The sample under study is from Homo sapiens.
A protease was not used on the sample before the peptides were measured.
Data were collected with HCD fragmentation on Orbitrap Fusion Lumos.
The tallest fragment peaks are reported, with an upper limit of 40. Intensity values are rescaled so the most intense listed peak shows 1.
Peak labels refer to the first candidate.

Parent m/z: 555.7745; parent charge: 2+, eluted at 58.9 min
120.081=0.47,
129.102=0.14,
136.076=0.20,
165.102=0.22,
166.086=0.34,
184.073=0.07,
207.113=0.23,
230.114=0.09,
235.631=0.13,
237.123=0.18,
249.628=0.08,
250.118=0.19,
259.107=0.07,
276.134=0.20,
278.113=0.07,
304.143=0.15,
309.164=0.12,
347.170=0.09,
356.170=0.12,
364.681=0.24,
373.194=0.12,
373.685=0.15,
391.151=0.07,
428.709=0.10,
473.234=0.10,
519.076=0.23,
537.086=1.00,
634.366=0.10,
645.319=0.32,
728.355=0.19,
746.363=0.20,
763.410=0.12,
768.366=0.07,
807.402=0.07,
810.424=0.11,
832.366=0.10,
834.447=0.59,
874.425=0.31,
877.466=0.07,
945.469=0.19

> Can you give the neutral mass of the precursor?
1109.534 Da, which is the difference m/z − 1.00728 multiplied by 2.

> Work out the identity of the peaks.
120.081 imm(F), 166.086 y1, 230.114 internal-TQ, 237.123 y2, 249.628 b4 2+, 304.143 b2, 364.681 b6-H2O 2+, 373.685 b6 2+, 428.709 b7-H2O 2+, 473.234 b8 2+, 645.319 b5, 728.355 b6-H2O, 746.363 b6, 807.402 y7, 810.424 b7-CH4SO, 874.425 b7, 945.469 b8

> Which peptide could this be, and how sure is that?
RM(+15.99)PPFTQAF (0.99)
Another precursor seems to contribute: FQAELRQAF [z=2] - 276.134 b2, 347.170 b3, 634.366 y5, 763.410 y6, 834.447 y7